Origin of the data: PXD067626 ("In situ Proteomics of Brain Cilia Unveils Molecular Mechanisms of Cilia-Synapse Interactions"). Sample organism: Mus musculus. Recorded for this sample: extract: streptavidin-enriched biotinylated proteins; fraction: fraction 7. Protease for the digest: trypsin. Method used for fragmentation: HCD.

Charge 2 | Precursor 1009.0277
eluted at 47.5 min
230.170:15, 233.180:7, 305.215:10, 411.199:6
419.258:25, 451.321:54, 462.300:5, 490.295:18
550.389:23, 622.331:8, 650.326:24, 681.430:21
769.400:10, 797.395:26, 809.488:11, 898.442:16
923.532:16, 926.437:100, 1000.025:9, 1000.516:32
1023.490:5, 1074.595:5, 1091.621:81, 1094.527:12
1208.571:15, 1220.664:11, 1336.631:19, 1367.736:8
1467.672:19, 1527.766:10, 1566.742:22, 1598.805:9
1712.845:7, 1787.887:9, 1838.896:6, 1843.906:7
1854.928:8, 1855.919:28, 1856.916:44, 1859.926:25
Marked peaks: 451.321 [y1], 550.389 [y2], 681.430 [y3], 809.488 [y4], 923.532 [y5], 1091.621 [y7], 1220.664 [y8], 1367.736 [y9], 1527.766 [y10], 1598.805 [y11], 419.258 [b1], 490.295 [b2], 650.326 [b3], 797.395 [b4], 926.437 [b5], 1023.490 [b6], 1094.527 [b7], 1208.571 [b8], 1336.631 [b9], 1467.672 [b10], 1566.742 [b11], 1074.595 [y7-17], 462.300 [a2], 622.331 [a3], 769.400 [a4], 898.442 [a5], 1000.025 [p-18^2+], 1000.516 [p-17^2+], 411.199 [int(PANQ)], 305.215 [cleaved tag]
ID: (+304.21)-NAC(+57.02)FEPANQMVK(+304.21)
Conf.: 99%
Alternatives: none
Modified residues: a TMTpro tag on the N-terminus, carbamidomethylation on C3 and a TMTpro tag on K12
Chemical formula: C75[13C]14H143N19[15N]4O25S2
Monoisotopic mass: 2016.0418 Da
Error: -0.5 ppm
Explained intensity: 80%
Cleavages seen: 11 of 11
Measured neutral mass: 2016.041 Da
Peptide ends: one end was not made by the enzyme
Order not shown by the fragments: none